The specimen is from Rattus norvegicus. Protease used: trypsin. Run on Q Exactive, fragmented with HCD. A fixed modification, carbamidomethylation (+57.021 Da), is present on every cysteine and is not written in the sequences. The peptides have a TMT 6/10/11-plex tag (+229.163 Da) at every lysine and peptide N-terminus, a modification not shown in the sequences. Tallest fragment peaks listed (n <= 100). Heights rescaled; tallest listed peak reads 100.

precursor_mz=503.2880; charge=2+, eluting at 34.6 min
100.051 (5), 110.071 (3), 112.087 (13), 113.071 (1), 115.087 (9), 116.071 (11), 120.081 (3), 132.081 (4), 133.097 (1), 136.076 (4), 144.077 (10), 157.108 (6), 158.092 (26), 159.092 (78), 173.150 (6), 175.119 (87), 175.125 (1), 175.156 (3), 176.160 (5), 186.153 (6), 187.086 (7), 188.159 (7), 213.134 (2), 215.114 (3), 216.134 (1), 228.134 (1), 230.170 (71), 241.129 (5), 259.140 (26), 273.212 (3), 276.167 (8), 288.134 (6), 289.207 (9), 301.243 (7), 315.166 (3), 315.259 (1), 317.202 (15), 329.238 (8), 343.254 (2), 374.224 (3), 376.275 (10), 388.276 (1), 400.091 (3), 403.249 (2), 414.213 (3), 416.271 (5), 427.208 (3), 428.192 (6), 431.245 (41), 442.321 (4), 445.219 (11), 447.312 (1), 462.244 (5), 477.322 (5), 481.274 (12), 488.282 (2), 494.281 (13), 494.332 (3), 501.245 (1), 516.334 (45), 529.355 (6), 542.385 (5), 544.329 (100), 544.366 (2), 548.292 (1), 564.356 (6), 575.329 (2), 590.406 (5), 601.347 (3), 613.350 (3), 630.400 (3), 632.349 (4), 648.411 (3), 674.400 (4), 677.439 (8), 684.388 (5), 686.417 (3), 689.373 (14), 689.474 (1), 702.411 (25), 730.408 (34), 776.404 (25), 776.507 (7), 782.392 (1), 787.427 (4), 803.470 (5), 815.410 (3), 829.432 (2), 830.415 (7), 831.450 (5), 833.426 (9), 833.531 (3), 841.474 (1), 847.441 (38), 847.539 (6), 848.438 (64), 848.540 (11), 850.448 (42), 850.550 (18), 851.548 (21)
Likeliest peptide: SGGLWTR (prob. 99%)
Modifications: only the fixed ones
Elemental formula: C42[13C]4H73N12[15N]O12
Mass error: +0.8 ppm
Explained intensity: 56%
Bonds covered: 6 of 6
From protein: Nuclear cap-binding protein subunit 3 (Ncbp3, D3ZXL5)
Fragment assignments: 175.12 is y1; 276.17 is y2; 462.24 is y3; 575.33 is y4; 632.35 is y5; 689.37 is y6; 317.20 is b1; 374.22 is b2; 431.25 is b3; 544.33 is b4; 730.41 is b5; 831.45 is b6; 157.11 is y1-H2O; 158.09 is y1-NH3; 259.14 is y2-NH3; 445.22 is y3-NH3; 289.21 is a1; 403.25 is a3; 516.33 is a4; 702.41 is a5; 494.28 is p-H2O++; 228.13 is int(GGL); 288.13 is int(WT); 414.21 is int(GGLW); 112.09 is imm. R-NH3; 159.09 is imm. W; 230.17 is intact tag